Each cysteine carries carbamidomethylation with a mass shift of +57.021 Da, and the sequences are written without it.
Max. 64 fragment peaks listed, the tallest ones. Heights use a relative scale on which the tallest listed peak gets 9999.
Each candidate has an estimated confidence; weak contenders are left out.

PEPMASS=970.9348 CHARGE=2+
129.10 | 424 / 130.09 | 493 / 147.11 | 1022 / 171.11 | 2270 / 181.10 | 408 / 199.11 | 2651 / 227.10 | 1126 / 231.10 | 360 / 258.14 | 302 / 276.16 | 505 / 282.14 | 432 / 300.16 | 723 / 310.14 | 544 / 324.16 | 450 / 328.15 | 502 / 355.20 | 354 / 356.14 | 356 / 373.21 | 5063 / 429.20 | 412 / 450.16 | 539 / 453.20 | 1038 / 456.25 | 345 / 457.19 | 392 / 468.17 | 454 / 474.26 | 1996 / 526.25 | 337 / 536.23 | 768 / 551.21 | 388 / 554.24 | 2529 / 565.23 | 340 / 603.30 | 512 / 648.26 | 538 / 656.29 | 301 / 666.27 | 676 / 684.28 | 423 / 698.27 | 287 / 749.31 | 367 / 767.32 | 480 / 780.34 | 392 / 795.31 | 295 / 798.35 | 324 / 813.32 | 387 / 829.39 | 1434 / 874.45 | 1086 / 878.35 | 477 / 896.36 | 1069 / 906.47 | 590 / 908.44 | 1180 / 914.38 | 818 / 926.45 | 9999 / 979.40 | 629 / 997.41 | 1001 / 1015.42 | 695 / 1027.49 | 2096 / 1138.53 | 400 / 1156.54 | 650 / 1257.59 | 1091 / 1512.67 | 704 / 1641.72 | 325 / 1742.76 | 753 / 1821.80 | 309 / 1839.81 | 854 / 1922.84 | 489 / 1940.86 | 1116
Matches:
1) TPTEN[Ammonia-loss]GTTETPPEETPEK (fair)
Precursor neutral mass: 1939.855 Da
Assigned peaks:
926.45 y8
373.21 y3
199.11 b2
554.24 PPEET internal
171.11 a2
1027.49 y9
474.26 y4
829.39 y7
908.44 y8-H2O
227.10 PE internal
1940.86 precursor
1257.59 y11
896.36 b9-H2O
453.20 PPEE internal
147.11 y1
997.41 b10-H2O
1839.81 y17
914.38 b9
1742.76 y16
300.16 b3
1512.67 y14
1015.42 b10
666.27 b7-H2O
1156.54 y10
310.14 PTE-H2O internal
603.30 y5
276.16 y2
328.15 PTE internal
130.09 y1-NH3
767.32 b8-H2O
324.16 PPE internal
282.14 b3-H2O
129.10 y1-H2O
684.28 b7
429.20 b4
181.10 b2-H2O
1138.53 y10-H2O
457.19 PEET internal
231.10 TE internal
356.14 PEE internal
355.20 y3-H2O
456.25 y4-H2O
565.23 b6-H2O
1641.72 y15
1821.80 y17-H2O
258.14 y2-H2O
656.29 a7

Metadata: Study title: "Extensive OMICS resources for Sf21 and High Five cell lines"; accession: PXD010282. The study's record names Spodoptera frugiperda and Trichoplusia ni. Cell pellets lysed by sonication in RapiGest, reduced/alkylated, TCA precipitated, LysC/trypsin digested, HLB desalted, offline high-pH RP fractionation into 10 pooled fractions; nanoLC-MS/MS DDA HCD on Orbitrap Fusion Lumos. Recorded for this sample: strain: Sf21; material: cells; extract: tryptic peptides, high pH reversed-phase prefractionated; method: MaxQuant Andromeda peak list, HCD FTMS. Proteolysis was carried out with trypsin. Note that fragments of known charge are reported as if singly charged.